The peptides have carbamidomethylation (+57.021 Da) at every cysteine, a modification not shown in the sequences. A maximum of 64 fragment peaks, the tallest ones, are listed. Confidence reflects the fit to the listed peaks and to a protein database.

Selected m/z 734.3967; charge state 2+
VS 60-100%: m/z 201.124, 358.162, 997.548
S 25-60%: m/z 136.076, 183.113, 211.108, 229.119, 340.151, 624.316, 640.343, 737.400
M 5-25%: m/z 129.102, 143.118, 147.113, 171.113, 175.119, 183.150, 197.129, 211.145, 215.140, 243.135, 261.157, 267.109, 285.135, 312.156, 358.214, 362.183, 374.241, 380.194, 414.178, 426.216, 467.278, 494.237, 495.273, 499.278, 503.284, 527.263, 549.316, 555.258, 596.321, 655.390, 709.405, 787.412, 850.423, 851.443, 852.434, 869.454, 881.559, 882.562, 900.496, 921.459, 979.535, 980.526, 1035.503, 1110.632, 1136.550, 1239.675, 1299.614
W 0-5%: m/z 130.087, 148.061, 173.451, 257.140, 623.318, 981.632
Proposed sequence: EVEIPLFHELNK
Confidence: almost certain
PTMs: none; Formula: C68H106N16O20; Matched intensity: 72%; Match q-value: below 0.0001; Organism: Fusobacterium nucleatum; Neutral mass: 1466.779 Da; Order not fixed by the main ion series: E1-V2
Labelled peaks: 129.102 [y1-H2O], 130.087 [y1-NH3], 147.113 [y1], 183.150 [internal IP-CO], 201.124 [a2], 211.108 [b2-H2O], 211.145 [internal IP], 215.140 [internal EI-CO], 229.119 [b2], 243.135 [internal EI], 257.140 [internal FH-CO], 261.157 [y2], 267.109 [internal HE], 285.135 [internal FH], 340.151 [b3-H2O], 358.162 [b3], 358.214 [internal PLF], 362.183 [internal HEL-H2O], 374.241 [y3], 380.194 [internal HEL], 414.178 [internal FHE], 494.237 [internal HELN], 495.273 [internal PLFH], 499.278 [y8 2+], 503.284 [y4], 527.263 [internal LFHE], 623.318 [y5-NH3], 624.316 [internal PLFHE], 640.343 [y5], 737.400 [internal PLFHEL], 787.412 [y6], 900.496 [y7], 979.535 [y8-H2O], 980.526 [y8-NH3], 997.548 [y8], 1110.632 [y9], 1239.675 [y10]

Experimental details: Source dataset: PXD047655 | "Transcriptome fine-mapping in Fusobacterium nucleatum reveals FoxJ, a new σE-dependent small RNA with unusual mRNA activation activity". Taxon: Fusobacterium nucleatum subsp. nucleatum ATCC 23726. Gel band excision with in-gel trypsin digestion, or reduction/alkylation, acetone precipitation, Lys-C/trypsin digestion of total protein; nanoLC-MS/MS on Orbitrap Fusion ETD with EASY-nLC 1000; MaxQuant label-free quantification. The sample: strain: ATCC 23726; material: cells; genome: NZ_CP028109.1. Digestion enzyme: trypsin. The instrument was Orbitrap Fusion, and the fragmentation method was HCD.